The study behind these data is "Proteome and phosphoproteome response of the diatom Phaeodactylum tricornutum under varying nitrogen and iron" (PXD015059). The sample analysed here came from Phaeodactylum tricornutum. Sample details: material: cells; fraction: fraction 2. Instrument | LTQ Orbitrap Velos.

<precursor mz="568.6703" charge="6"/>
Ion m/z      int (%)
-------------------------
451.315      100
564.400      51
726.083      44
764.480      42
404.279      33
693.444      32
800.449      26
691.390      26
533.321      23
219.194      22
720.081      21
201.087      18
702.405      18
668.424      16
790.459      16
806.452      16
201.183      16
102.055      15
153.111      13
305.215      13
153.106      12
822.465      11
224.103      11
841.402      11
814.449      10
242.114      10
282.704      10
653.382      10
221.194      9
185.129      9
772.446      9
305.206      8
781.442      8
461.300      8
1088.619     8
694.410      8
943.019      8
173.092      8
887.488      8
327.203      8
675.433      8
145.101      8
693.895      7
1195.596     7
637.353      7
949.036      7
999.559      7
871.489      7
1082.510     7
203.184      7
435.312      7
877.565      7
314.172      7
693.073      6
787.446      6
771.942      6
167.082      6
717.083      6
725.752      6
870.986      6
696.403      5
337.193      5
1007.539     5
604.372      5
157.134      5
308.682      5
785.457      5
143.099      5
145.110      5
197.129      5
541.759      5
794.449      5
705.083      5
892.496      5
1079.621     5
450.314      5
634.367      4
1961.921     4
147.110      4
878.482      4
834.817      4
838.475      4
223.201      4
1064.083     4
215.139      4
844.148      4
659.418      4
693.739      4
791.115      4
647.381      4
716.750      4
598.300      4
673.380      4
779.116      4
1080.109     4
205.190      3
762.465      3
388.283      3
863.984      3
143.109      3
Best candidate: [+304.2054]-VETGVIK[+304.2054]PGIHAM[+15.9949]FAPSGIIAEIK[+304.2054]
Match confidence: 0.80
Lower-ranked matches: [+304.2054]-VETGVIK[+304.2054]P[+15.9949]GIHAMFAPSGIIAEIK[+304.2054] (prob. 0.15)
The doubt is over which residue is modified.
Neutral mass: 3405.978 Da
Assignments, assuming the first: y_1 451.32 | y_2 564.40 | y_2(2+) 282.70 | y_3 693.44 | y_4 764.48 | y_5 877.57 | b_1 404.28 | b_2 533.32 | b_3 634.37 | b_4 691.39 | b_5 790.46 | b_7(2+) 668.42 | b_12(3+) 604.37 | b_13(3+) 653.38 | b_14(3+) 702.41 | b_15(2+) 1088.62 | b_15(3+) 726.08 | b_17(3+) 787.45 | b_18(3+) 806.45 | b_19(3+) 844.15 | y_3-18 675.43 | b_4-18 673.38 | b_5-18 772.45 | b_7-18(2+) 659.42 | b_15-18(2+) 1079.62 | b_15-17(2+) 1080.11 | a_5 762.47 | int(IA-28) 157.13 | int(AE-28) 173.09 | int(IA) 185.13 | int(AE) 201.09 | int(PSG-18) 224.10 | int(PSG) 242.11 | int(IAE) 314.17 | E immonium 102.06 | cleaved tag 305.22